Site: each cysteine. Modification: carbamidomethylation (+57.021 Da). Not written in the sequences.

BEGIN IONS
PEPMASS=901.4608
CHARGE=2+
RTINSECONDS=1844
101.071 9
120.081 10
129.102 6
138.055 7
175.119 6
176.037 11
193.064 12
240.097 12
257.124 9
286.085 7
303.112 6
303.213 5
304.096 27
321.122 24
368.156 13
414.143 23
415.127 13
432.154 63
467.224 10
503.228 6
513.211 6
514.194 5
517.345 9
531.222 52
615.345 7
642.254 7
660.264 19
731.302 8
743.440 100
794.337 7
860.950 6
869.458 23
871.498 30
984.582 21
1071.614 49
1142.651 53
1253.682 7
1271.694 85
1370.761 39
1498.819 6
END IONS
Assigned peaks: 303.213 y2; 517.345 y4; 743.440 y6; 871.498 y7; 984.582 y8; 1071.614 y9; 1142.651 y10; 1271.694 y11; 1370.761 y12; 1498.819 y13; 176.037 b1; 304.096 b2; 432.154 b3; 531.222 b4; 660.264 b5; 731.302 b6; 129.102 y1-H2O; 1253.682 y11-H2O; 240.097 b2-CH4SO; 286.085 b2-H2O; 368.156 b3-CH4SO; 414.143 b3-H2O; 415.127 b3-NH3; 467.224 b4-CH4SO; 513.211 b4-H2O; 514.194 b4-NH3; 642.254 b5-H2O; 503.228 a4; 869.458 precursor-CH4SO(2+); 257.124 int. QQ; 101.071 imm(Q)
Possible identities:
1) (+27.99)-M(+15.99)QQVEASLQPETLRK, 85%
Mods: formylation on the N-terminus and oxidation on M1
Elemental formula: C75H128N22O27S
Mass error: +1.7 ppm
Share of listed intensity explained: 90%
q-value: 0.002
Observed mass: 1800.907 Da
Order not fixed by the main ion series: P10-E11, T12-L13, R14-K15

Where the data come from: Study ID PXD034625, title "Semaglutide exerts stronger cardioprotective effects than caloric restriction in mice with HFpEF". The sample analysed here came from Mus musculus. Conditions of this sample: material: blood plasma. Protein cleavage by trypsin. Spectra were acquired by HCD fragmentation.